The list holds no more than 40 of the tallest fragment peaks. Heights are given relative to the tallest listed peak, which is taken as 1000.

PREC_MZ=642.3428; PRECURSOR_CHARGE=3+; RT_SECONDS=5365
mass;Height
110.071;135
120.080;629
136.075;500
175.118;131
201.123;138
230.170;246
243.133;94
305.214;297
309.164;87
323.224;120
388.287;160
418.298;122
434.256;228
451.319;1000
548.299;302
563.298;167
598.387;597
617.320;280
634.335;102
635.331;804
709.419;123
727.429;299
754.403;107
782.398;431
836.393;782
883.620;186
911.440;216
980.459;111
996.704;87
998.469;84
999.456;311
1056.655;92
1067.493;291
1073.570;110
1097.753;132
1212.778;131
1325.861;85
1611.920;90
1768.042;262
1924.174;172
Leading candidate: (+304.21)-ENSFESSLEFK(+304.21)
Confidence: high
Other contenders: nothing close
Modified residues: a TMTpro tag on the N-terminus and a TMTpro tag on K11
Chemical formula: C74[13C]14H135N15[15N]4O28
Taxon: Mus musculus
Residues whose order the peaks leave open: S7-L8
Fragment annotation: y1 = 451.319 | y2 = 598.387 | y3 = 727.429 | b1 = 434.256 | b2 = 548.299 | b3 = 635.331 | b4 = 782.398 | b5 = 911.440 | b6 = 998.469 | y3-18 = 709.419 | b3-18 = 617.320 | b6-18 = 980.459 | b7-18 = 1067.493 | a4 = 754.403 | int(SL) = 201.123 | int(LE) = 243.133 | imm F = 120.080 | tag ion = 305.214

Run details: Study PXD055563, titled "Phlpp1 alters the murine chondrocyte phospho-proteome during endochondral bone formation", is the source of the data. Sampled organism(s): Mus musculus. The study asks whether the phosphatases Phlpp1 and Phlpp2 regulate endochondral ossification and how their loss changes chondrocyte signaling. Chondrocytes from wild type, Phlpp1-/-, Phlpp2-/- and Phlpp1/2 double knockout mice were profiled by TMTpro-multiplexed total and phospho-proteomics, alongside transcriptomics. enzyme=trypsin. The experiment used Orbitrap Fusion Lumos as its mass spectrometer.